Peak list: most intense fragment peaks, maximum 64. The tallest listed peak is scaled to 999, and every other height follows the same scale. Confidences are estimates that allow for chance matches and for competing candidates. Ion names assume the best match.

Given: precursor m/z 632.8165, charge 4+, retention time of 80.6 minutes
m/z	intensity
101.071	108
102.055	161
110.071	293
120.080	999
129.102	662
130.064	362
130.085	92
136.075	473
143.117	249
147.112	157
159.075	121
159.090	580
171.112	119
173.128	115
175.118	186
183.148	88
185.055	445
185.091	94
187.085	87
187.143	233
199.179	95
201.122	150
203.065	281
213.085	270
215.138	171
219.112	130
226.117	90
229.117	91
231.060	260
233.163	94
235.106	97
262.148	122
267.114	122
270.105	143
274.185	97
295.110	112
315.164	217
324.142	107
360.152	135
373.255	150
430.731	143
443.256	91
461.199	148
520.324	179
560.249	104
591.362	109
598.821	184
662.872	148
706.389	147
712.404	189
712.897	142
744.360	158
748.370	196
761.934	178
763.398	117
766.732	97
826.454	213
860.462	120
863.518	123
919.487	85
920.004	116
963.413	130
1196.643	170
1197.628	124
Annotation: 120.080 immonium F; 159.090 immonium W; 203.065 a2; 231.060 b2; 315.164 y3; 826.454 y13^2; 712.404 y11^2; 598.821 y9^2; 761.934 y12^2; 1196.643 y9; 102.055 immonium E; 744.360 y6; 662.872 y10^2; 461.199 internal PDFT; 360.152 internal PDF; 101.071 immonium Q; 766.732 y18^3; 443.256 y4; 919.487 y14^2
Top hit: DDPDFTWEVVKPLK(gg)WDKPQA 98%
Monoisotopic mass: 2527.2383 Da
Error: -0.6 ppm
Intensity explained: 37%
Bond coverage: 10 of 19
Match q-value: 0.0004
Order taken from the database: P3-T6, P12-K14, W15-D16, P18-A20

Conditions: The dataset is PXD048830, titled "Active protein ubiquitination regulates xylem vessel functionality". In terms of species, the sample is from Arabidopsis thaliana. The sample: material: seedling; treatment: dexamethasone (DEX); dose: 10 uM; time: 6 h; medium: Murashige and Skoog medium; extract: ubiquitin remnant (K-ε-GG) peptide immunoprecipitation. Digestion enzyme: trypsin. Mass spectrometer: Q Exactive Plus. Fragmentation method: HCD.